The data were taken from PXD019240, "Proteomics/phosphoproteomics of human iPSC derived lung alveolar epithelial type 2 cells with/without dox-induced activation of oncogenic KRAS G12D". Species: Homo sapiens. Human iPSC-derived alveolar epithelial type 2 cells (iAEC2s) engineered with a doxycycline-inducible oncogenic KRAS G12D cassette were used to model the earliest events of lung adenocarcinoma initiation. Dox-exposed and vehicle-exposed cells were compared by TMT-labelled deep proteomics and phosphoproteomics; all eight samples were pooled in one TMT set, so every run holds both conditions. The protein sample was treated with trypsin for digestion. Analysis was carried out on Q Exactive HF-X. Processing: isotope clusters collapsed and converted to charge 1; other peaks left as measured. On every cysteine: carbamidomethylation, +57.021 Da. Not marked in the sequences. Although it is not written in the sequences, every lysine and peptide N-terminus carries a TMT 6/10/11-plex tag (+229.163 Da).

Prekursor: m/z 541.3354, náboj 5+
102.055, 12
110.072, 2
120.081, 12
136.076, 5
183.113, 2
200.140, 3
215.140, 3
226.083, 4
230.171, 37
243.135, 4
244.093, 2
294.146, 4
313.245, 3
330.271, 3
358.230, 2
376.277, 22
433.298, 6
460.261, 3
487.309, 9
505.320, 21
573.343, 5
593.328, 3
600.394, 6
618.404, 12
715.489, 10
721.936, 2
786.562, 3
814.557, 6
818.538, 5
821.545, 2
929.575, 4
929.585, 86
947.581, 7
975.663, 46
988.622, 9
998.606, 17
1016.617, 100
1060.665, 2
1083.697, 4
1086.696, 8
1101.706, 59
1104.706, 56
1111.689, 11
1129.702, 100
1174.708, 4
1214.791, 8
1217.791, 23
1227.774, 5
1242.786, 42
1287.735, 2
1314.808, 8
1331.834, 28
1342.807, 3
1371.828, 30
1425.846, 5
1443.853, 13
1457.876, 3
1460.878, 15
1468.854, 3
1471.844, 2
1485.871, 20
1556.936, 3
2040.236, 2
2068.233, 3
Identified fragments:
* 376.277 = y1
* 505.320 = y2
* 618.404 = y3
* 975.663 = y4
* 1104.706 = y5
* 1217.791 = y6
* 1331.834 = y7
* 1460.878 = y8
* 358.230 = b1
* 715.489 = b2
* 814.557 = b3
* 929.585 = b4
* 1016.617 = b5
* 1129.702 = b6
* 1242.786 = b7
* 1371.828 = b8
* 1485.871 = b9
* 487.309 = y2-H2O
* 600.394 = y3-H2O
* 1086.696 = y5-H2O
* 1314.808 = y7-NH3
* 1443.853 = y8-NH3
* 721.936 = y8-H2O++
* 1556.936 = y9-NH3
* 998.606 = b5-H2O
* 1111.689 = b6-H2O
* 1468.854 = b9-NH3
* 2068.233 = b12-NH3
* 786.562 = a3
* 988.622 = a5
* 1101.706 = a6
* 1214.791 = a7
* 1457.876 = a9
* 215.140 = LE-CO internal
* 226.083 = EN-H2O internal
* 243.135 = LE internal
* 244.093 = EN internal
* 102.055 = imm E
* 230.171 = tag ion
Likeliest peptide: QKVDSLLENLEKIEK
Confidence: 0.99
Modified residues: only the fixed ones
Calculated monoisotopic mass: 2701.6401 Da
Intensity explained: 89%
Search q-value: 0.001
Observed mass: 2701.641 Da
Stretches of unproven order: none